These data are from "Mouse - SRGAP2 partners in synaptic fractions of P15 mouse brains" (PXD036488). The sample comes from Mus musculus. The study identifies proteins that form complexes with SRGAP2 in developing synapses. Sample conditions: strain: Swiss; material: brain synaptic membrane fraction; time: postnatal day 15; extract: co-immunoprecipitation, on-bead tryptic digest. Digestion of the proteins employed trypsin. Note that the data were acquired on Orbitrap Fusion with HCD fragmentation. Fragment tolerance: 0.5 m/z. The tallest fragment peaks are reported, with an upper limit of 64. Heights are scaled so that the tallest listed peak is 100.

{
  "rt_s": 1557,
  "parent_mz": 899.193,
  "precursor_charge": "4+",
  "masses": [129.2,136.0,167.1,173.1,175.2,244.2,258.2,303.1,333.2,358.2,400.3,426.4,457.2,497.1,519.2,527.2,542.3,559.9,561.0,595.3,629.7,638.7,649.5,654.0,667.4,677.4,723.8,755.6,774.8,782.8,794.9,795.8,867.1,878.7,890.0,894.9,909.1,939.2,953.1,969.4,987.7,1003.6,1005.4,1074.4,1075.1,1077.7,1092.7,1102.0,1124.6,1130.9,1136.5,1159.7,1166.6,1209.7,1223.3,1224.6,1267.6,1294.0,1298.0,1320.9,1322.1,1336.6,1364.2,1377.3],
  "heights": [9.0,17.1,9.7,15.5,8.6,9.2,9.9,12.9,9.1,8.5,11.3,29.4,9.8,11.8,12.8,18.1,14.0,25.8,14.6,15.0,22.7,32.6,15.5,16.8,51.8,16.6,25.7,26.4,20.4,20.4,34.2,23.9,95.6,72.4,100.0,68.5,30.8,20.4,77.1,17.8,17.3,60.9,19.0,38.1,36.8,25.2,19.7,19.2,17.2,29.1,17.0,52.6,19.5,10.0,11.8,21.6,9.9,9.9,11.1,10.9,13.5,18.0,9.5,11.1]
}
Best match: YRPLHNAASHEGLAATSGSPPRSAPSSDSSPSFVR, probability 90%
Mods: none
Share of listed intensity explained: 37%
Bonds covered: 10 of 34
Source protein: Sterile alpha motif domain-containing protein 14 (Samd14, Q8K070)
Protein positions: 122-156
Neutral mass: 3592.743 Da
Fragment annotation: 175.2 is y(1), 953.1 is y(19)²⁺, 1003.6 is y(20)²⁺, 1074.4 is y(22)²⁺, 1130.9 is y(23)²⁺, 1159.7 is y(24)²⁺, 1224.6 is y(25)²⁺, 1336.6 is y(27)²⁺, 667.4 is b(5), 638.7 is b(11)²⁺, 723.8 is b(13)²⁺, 794.9 is b(15)²⁺, 1136.5 is b(22)²⁺, 400.3 is b(3)-NH3, 303.1 is b(2)-NH3 or y(5)²⁺, 894.9 is p-H2O⁴⁺, 136.0 is immonium Y